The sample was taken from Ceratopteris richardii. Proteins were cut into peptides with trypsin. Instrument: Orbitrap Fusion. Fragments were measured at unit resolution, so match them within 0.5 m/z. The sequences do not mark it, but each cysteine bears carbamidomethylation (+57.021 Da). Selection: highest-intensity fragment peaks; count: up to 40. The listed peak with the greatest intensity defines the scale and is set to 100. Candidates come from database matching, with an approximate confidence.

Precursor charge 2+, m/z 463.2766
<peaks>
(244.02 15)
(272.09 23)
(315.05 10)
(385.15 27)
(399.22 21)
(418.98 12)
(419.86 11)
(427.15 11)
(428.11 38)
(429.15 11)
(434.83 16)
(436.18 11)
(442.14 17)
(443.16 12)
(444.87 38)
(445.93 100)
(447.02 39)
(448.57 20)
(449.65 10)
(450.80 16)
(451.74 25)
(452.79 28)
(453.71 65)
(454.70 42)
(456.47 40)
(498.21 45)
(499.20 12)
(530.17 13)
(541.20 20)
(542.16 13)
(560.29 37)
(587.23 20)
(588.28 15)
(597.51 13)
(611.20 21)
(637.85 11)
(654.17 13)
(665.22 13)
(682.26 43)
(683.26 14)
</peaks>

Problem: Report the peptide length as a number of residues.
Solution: Length: 8 residues.

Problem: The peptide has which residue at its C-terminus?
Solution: Arginine, R.

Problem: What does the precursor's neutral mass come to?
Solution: Neutral mass = 2 × (m/z − 1.00728) = 924.539 Da.

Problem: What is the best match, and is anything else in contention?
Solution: DQALLLPR - high, 99%

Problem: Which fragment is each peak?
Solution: 272.09 is y2 | 385.15 is y3 | 498.21 is y4 | 611.20 is y5 | 682.26 is y6 | 244.02 is b2 | 315.05 is b3 | 428.11 is b4 | 541.20 is b5 | 429.15 is b4 isotope | 499.20 is y4 isotope | 683.26 is y6 isotope

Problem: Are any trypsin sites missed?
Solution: None.

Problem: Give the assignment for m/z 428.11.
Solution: Peak m/z 428.11 -> b4: the first 4 residues (DQAL), charge 1+.

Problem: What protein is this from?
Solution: Bifunctional inhibitor/plant lipid transfer protein/seed storage helical domain-containing protein (KP509_02G080100, A0A8T2V7L7), residues 123 to 130.

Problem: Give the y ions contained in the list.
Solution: y2, y3, y4, y5 and y6.